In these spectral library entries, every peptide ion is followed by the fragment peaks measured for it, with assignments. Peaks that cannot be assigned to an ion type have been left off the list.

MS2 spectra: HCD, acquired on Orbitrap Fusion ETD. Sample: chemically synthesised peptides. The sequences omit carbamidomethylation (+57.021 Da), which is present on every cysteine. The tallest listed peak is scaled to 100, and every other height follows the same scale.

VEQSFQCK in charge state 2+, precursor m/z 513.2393
101.071=21 imm Q
102.055=7 imm E
120.081=8 imm F
129.102=19 y1-H2O
147.113=20 y1
201.123=100 a2
229.118=67 b2
307.142=35 y2
357.176=6 b3
390.177=35 y6-H2O 2+
418.178=15 y3-NH3
435.200=20 y3
463.703=5 y7 2+
504.236=9 parent-H2O 2+
582.270=23 y4
669.303=88 y5
779.350=22 y6-H2O
780.334=62 y6-NH3
797.360=94 y6
908.398=8 y7-H2O
909.372=6 y7-NH3
926.401=43 y7
Conf.: 99%

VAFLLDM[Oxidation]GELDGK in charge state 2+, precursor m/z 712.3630
120.081=86 imm F
129.102=21 y1-H2O
143.118=28 a2
147.113=14 y1
171.113=46 b2
186.123=11 y2-H2O
204.133=19 y2
219.112=5 int(AF)
233.165=32 int(FL-CO)
261.159=25 int(FL)
318.180=65 b3
319.157=16 y3
332.197=18 int(AFL)
403.271=18 a4
431.263=16 b4
432.245=14 y4
553.773=9 y10 2+
618.305=19 y6
627.307=11 y11 2+
701.344=10 y7-CH4SO
703.359=9 parent-H2O 2+
765.342=20 y7
816.370=30 y8-CH4SO
880.369=79 y8
929.456=40 y9-CH4SO
993.455=100 y9
1042.552=16 y10-CH4SO
1106.536=30 y10
1253.608=13 y11
Conf.: 99%

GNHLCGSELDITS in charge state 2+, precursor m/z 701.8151
110.071=10 imm H
189.086=12 y2-H2O
201.122=9 int(LD-CO)
207.097=37 y2
215.139=12 int(IT)
217.081=2 int(SE)
229.118=8 int(LD)
309.129=10 b3
330.165=5 int(SEL)
422.214=11 b4
484.715=8 b9 2+
542.227=26 b10 2+
582.242=10 b5
598.770=6 b11 2+
639.267=5 b6
649.296=17 b12 2+
708.287=2 b7-H2O
726.300=7 b7
837.331=4 b8-H2O
855.340=22 b8
968.426=17 b9
1065.446=7 b10-H2O
1066.426=5 b10-NH3
1083.449=100 b10
1179.501=4 b11-NH3
1196.532=30 b11
Conf.: 99%

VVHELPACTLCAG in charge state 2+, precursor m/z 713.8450
110.071=20 imm H
133.043=54 imm C(cam)
147.076=13 y2
204.080=21 int(AC-CO)
232.074=37 int(AC)
267.108=10 int(HE)
274.121=11 int(LC)
307.107=64 y3
336.201=11 b3
373.714=11 b7 2+
453.726=17 b8 2+
465.245=51 b4
495.245=13 b9-H2O 2+
504.251=39 b9 2+
543.263=10 int(PACTL)
550.334=13 a5
551.790=10 b10-H2O 2+
578.329=100 b5
704.834=11 parent-H2O 2+
746.424=26 b7
906.448=35 b8
989.485=52 b9-H2O
1007.493=49 b9
1102.572=27 b10-H2O
1120.584=31 b10
Conf.: 99%